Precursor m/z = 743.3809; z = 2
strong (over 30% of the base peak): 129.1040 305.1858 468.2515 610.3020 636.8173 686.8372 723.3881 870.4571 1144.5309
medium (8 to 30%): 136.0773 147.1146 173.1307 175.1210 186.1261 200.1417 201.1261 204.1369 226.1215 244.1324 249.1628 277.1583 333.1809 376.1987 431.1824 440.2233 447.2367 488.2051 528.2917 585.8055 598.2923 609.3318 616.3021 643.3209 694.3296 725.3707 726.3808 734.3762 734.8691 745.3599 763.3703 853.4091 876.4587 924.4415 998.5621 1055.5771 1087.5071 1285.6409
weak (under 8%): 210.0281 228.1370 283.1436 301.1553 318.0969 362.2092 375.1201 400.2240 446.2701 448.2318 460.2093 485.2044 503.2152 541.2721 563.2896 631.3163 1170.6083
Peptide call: LSDDGKFIYASNR
How sure: very strong, 99%
Modifications: none | Formula: C65H100N18O22 | Precursor mass error: +14.3 ppm | Bonds covered: 11 of 12 | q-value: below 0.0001 | Taxon: Leuconostoc gelidum | Observed mass: 1484.747 Da
Peak annotations:
imm. Y 136.0773
a2 173.1307
y1 175.1210
int. GK 186.1261
b2 201.1261
int. IY-CO 249.1628
int. IY 277.1583
int. DGK 301.1553
int. SDD 318.0969
int. SDDG 375.1201
y3 376.1987
b4 431.1824
y4 447.2367
a5 460.2093
b5 488.2051
y9++ 528.2917
y10++ 585.8055
b6-H2O 598.2923
y5 610.3020
b6 616.3021
y11++ 643.3209
y12++ 686.8372
y6 723.3881
precursor-H2O++ 734.3762
precursor-NH3++ 734.8691
b7-H2O 745.3599
b7 763.3703
y7 870.4571
b8 876.4587
y8 998.5621
y9 1055.5771
y10 1170.6083
y11 1285.6409

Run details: Sample details: material: bacterial cells; medium: meat simulation medium; time: exponential growth phase. Peptides were produced with trypsin as the protease. Instrument and fragmentation method: Q Exactive HF-X, HCD.